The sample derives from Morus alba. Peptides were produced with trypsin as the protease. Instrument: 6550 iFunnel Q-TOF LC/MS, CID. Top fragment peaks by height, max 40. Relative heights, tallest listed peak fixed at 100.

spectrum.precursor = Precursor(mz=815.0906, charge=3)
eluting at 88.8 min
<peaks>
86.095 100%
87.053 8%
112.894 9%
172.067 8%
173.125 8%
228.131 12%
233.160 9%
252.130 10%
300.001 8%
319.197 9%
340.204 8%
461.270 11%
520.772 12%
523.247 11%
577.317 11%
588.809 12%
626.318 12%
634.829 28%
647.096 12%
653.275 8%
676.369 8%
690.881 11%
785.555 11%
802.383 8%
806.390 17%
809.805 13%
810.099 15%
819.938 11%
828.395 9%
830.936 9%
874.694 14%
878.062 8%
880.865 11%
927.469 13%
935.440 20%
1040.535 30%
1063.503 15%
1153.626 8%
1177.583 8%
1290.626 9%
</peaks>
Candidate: VFLHSDDLLLNLQEMNLETAK
ID confidence: 90%
Mods: none | Monoisotopic mass: 2442.2465 Da | Precursor error: +1.4 ppm | Source protein: Prohibitin (L484_010535, W9R5K3) | Precursor neutral mass: 2442.250 Da
Peak labels: 86.095 (imm L/I), 319.197 (y3), 520.772 (b9(2+)), 523.247 (y9-H2O(2+)), 577.317 (b10(2+)), 588.809 (y10(2+)), 690.881 (b12(2+)), 927.469 (b8), 935.440 (y8), 1040.535 (b9), 1063.503 (y9), 1153.626 (b10), 1290.626 (y11)